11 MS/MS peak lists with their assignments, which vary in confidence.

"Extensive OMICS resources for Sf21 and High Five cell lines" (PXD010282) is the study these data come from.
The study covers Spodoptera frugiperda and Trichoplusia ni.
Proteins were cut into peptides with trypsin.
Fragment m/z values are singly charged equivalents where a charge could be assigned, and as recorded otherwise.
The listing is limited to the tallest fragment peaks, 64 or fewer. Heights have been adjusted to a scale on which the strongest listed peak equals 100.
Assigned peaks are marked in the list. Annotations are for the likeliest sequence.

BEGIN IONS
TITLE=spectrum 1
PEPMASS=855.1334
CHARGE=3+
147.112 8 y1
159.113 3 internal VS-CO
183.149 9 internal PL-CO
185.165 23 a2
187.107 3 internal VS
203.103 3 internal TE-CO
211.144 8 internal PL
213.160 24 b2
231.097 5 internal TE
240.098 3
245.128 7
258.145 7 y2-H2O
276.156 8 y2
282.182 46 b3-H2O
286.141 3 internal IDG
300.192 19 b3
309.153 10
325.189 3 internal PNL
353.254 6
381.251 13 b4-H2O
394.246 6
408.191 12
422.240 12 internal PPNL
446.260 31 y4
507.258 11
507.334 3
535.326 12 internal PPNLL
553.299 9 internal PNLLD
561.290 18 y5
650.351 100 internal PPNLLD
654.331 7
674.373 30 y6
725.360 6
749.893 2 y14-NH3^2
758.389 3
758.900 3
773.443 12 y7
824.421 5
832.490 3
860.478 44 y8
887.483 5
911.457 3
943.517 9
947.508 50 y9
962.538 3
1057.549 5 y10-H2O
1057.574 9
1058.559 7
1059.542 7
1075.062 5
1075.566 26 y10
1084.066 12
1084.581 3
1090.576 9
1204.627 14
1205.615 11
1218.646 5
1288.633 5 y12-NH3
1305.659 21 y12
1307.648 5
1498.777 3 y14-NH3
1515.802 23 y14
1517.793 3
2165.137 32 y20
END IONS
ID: LVSVPPNLLDPLTEQSSVIDGLEK 0.99
Formula: C114H191N27O39
Cleavages seen: 14 of 23
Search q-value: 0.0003
Taxon: Trichoplusia ni

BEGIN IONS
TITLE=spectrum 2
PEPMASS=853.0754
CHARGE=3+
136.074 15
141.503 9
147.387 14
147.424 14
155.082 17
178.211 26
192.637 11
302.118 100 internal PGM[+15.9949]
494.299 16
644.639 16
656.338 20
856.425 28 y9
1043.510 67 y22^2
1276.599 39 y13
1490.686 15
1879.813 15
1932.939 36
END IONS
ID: GIPGM[+15.9949]PGPPGISGFPGHEGPEGPQGSK 0.60

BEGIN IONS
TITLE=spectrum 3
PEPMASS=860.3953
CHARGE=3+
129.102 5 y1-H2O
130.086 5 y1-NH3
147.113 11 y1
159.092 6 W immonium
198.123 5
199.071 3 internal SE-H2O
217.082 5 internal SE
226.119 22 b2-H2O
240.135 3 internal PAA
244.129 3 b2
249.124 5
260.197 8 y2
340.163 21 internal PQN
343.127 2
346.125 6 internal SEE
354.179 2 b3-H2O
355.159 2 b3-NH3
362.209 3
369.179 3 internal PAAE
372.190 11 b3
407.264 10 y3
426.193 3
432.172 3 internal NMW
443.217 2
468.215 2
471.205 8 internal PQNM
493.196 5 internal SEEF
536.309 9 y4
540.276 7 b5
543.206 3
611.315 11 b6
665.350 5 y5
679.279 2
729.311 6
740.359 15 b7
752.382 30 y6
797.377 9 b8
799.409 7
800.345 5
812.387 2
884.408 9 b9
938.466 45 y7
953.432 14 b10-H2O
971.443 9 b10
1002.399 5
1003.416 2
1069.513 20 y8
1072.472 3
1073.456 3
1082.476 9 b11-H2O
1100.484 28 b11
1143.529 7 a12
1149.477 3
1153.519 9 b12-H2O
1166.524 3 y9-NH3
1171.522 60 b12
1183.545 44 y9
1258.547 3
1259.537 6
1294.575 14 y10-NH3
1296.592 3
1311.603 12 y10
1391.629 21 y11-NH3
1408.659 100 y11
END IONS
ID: KDQPAAEGSSEAPQNMWSEEFIK 0.99
Formula: C111H167N29O40S
Cleavages seen: 20 of 22
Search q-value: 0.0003
Taxon: Trichoplusia ni

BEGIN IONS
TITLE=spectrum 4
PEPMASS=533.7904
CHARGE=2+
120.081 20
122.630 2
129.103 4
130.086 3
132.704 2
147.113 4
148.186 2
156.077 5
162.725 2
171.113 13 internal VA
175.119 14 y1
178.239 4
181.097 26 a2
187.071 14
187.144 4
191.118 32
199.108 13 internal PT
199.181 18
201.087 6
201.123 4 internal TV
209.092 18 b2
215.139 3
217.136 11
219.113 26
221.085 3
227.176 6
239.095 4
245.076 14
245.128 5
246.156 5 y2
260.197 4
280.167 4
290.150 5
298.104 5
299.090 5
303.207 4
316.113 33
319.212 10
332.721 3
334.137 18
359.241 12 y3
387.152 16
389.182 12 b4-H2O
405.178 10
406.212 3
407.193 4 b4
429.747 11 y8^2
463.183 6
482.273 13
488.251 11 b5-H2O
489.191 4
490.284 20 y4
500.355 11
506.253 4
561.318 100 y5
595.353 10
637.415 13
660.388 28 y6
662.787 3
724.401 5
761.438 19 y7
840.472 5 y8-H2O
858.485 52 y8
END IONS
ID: [-17.0265]-QPPTVAMLAR 0.99
Formula: C47H79N13O13S
Cleavages seen: 8 of 9
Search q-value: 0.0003
Taxon: Trichoplusia ni

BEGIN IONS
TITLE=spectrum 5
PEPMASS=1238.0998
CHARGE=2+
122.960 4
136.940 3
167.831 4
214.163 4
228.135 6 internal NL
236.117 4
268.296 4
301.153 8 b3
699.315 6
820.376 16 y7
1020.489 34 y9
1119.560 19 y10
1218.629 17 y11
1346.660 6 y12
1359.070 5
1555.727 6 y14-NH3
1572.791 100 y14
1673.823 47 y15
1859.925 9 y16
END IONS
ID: SVNLDSWTPEQVVSLQQMGNSR 0.90
Formula: C104H167N31O37S
Cleavages seen: 9 of 21
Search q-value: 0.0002

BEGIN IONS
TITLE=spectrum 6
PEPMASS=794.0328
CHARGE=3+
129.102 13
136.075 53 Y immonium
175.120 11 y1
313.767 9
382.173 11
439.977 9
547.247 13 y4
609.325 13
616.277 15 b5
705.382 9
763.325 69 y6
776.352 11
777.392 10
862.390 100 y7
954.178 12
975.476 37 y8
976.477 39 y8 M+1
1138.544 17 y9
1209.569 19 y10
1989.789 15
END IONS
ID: EMQNIANNNAAAYIVSENEER 0.90
Formula: C97H154N30O38S
Cleavages seen: 8 of 20
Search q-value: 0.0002

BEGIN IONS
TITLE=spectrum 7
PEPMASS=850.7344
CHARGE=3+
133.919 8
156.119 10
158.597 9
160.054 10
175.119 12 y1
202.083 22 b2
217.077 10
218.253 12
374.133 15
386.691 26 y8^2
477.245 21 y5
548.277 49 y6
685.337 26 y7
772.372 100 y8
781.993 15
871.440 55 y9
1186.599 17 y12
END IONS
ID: SNIDYRPM[+15.9949]ELETDVVSHASGSAR 0.90
Formula: C105H168N32O40S
Cleavages seen: 8 of 22
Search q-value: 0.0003
Taxon: Trichoplusia ni

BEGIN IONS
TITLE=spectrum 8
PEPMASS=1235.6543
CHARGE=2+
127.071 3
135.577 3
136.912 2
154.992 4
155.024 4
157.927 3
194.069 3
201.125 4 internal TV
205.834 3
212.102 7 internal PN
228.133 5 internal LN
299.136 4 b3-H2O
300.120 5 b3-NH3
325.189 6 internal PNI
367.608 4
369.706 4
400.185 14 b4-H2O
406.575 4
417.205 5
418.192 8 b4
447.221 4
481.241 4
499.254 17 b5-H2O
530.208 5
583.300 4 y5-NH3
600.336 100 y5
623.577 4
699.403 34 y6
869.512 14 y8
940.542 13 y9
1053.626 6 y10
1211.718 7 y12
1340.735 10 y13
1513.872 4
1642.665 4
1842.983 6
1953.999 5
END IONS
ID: TSQTVLNGTDIESALAGIVPNIEK 0.90
Formula: C106H180N28O39
Cleavages seen: 8 of 23
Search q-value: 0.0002
Taxon: Trichoplusia ni

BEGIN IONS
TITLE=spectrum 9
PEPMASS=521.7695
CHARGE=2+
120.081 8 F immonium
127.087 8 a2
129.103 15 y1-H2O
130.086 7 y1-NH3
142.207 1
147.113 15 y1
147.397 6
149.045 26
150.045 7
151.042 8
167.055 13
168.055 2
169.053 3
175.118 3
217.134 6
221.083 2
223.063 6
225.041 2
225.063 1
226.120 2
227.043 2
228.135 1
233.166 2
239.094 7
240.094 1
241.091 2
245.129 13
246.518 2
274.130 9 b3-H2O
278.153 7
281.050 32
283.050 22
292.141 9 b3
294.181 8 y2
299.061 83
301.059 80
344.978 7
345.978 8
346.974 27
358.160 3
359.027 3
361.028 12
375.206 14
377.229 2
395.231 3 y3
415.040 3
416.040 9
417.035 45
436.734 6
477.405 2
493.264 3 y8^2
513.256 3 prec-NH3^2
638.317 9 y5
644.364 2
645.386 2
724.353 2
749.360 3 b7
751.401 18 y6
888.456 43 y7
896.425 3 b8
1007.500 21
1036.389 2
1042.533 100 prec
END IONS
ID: GPHLNETFK 0.99
Formula: C47H71N13O14
Cleavages seen: 7 of 8
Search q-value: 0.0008
Taxon: Trichoplusia ni

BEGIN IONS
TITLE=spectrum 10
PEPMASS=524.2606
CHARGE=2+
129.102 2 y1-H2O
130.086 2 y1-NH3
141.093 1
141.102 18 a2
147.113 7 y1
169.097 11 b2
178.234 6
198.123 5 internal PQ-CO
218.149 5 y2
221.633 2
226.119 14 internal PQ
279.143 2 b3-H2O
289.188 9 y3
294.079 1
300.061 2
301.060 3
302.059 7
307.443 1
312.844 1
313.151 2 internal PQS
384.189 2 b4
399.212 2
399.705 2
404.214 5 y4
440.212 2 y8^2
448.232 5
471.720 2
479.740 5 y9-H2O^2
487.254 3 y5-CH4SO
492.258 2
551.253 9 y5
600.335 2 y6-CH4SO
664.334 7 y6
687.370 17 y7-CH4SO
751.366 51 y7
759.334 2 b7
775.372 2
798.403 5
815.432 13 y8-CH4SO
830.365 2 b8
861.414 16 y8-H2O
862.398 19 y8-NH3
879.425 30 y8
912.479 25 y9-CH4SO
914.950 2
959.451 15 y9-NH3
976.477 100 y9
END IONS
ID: APQSIM[+15.9949]DAAK 0.99
Formula: C43H74N12O16S
Cleavages seen: 9 of 9
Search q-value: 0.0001

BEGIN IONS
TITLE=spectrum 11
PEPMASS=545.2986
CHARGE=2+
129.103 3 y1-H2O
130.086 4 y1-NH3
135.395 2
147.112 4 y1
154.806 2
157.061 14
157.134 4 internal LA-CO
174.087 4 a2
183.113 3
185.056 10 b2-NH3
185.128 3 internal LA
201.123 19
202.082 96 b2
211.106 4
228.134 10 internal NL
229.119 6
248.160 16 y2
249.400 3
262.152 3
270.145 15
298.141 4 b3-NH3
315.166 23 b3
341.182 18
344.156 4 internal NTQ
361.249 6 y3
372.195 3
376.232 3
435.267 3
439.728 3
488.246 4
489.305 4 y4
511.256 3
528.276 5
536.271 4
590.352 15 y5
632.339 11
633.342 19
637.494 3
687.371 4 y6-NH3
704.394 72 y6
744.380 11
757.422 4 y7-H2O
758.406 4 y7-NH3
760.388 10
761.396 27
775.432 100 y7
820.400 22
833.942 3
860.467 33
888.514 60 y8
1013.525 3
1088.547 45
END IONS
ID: SNLANTQLTK 0.99
Formula: C45H80N14O17
Cleavages seen: 8 of 9
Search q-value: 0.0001